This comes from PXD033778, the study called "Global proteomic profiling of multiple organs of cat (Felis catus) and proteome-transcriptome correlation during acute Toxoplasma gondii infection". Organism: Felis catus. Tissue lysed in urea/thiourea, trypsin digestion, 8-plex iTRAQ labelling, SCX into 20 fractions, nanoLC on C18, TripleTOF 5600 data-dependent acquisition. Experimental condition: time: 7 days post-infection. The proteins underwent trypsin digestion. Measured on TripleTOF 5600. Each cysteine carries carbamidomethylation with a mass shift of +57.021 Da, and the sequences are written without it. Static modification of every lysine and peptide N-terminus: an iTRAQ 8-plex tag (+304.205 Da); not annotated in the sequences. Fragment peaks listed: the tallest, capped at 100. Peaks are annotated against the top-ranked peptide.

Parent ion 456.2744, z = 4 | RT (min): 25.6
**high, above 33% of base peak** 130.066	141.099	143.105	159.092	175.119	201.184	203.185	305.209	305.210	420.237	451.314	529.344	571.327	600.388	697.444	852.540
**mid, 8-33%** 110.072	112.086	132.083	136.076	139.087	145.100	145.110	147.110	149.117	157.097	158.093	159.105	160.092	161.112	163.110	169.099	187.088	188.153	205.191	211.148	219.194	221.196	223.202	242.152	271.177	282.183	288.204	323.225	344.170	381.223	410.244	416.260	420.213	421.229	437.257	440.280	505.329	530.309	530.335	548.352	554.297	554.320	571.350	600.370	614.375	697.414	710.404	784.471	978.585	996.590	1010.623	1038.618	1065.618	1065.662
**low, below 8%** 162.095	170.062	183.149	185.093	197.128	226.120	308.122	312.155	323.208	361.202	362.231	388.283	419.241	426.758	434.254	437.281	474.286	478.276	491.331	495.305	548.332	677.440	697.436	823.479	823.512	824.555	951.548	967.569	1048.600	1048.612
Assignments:
175.119	y1
288.204	y2
416.260	y3
529.344	y4
600.388	y5
697.436	y6
784.471	y7
420.237	b1
852.540	b2
1038.618	b3
158.093	y1-NH3
271.177	y2-NH3
554.320	b4-H2O(2+)
824.555	a2
1010.623	a3
282.183	int PAL
112.086	R-NH3 immonium
159.092	W immonium
305.210	intact tag
Best match: DKWSPALQIR - 0.99
Modified residues: only the fixed ones; Monoisotopic mass: 1821.0722 Da; Precursor error: -2.0 ppm; Share of listed intensity explained: 28%; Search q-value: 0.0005